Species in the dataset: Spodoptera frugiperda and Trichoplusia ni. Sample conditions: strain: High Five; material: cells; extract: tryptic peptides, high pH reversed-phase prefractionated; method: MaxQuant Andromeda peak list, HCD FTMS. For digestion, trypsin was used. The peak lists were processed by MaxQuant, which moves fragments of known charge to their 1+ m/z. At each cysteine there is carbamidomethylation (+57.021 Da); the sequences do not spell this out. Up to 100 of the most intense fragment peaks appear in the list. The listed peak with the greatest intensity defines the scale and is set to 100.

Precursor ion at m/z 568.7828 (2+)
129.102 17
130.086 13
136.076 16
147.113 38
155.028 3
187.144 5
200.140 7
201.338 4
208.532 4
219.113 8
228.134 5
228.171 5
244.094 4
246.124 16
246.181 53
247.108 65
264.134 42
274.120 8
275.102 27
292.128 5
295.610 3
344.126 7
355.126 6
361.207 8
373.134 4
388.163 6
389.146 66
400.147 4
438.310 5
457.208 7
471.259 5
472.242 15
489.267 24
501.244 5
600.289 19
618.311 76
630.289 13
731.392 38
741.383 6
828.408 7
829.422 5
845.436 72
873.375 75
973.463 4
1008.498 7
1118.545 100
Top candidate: QYNLEQDVK (0.99)
Mods: none
Formula: C49H77N13O18
Theoretical neutral mass: 1135.5510 Da
Error: +0.1 ppm
Bonds covered: 8 of 8
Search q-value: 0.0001
Protein: Protein misato (LOC113502532, A0A7E5WIH3)
Residues: 122-130
Organism: Trichoplusia ni
Precursor neutral mass: 1135.551 Da
Order not fixed by the main ion series: none
Interpreted peaks:
129.102: y1-H2O
130.086: y1-NH3
136.076: Imm-Y
147.113: y1
200.140: internal NL-CO
228.134: internal NL
228.171: y2-H2O
244.094: internal QD
246.181: y2
264.134: a2
274.120: b2-H2O
275.102: b2-NH3
292.128: b2
355.126: internal EQD-H2O
361.207: y3
373.134: internal EQD
388.163: b3-H2O
389.146: b3-NH3
471.259: y4-H2O
472.242: y4-NH3
489.267: y4
501.244: b4-H2O
618.311: y5
630.289: b5-H2O
731.392: y6
828.408: y7-NH3
845.436: y7
873.375: b7-H2O
1008.498: y8